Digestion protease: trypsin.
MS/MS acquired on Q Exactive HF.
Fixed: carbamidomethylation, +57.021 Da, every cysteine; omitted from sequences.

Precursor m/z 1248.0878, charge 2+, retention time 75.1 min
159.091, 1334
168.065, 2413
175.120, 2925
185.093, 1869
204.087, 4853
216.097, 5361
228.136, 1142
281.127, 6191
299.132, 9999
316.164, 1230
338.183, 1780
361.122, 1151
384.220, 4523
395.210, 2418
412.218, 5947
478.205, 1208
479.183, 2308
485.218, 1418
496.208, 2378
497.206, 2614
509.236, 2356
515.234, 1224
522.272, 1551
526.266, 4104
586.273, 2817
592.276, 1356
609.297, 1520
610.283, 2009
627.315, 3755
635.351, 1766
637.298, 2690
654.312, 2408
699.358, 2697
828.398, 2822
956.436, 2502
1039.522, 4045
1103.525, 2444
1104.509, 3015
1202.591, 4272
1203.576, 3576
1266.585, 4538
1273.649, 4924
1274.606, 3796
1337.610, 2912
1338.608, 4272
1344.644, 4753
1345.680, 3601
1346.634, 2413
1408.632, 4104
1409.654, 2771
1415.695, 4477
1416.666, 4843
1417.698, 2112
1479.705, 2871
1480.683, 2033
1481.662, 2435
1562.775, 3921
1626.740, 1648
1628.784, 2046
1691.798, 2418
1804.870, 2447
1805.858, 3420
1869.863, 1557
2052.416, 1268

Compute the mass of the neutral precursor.
From (m/z − 1.00728) × 2 we get 2494.161 Da.

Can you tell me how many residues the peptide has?
Length: 21 residues.

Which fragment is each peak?
ion	m/z
y1	175.120
y2	338.183
y3	485.218
y4	586.273
y5	699.358
y6	828.398
y7	956.436
y8	1103.525
y9	1266.585
y10	1337.610
y11	1408.632
y12	1479.705
y13	1626.740
b2	216.097
b6	627.315
y4-64	522.272
y5-64	635.351
y8-64	1039.522
y9-64	1202.591
y12-64	1415.695
y13-64	1562.775
y15-64	1804.870
b5-18	496.208
b5-17	497.206
b6-18	609.297
b6-17	610.283
internal PSNI	412.218
internal PSNIN	526.266
y10+i	1338.608
y15-64+i	1805.858

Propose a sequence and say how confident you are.
TNPSNINQFAAAYFQELTM[Oxidation]YR
Conf.: near certain

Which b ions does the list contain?
b2 and b6.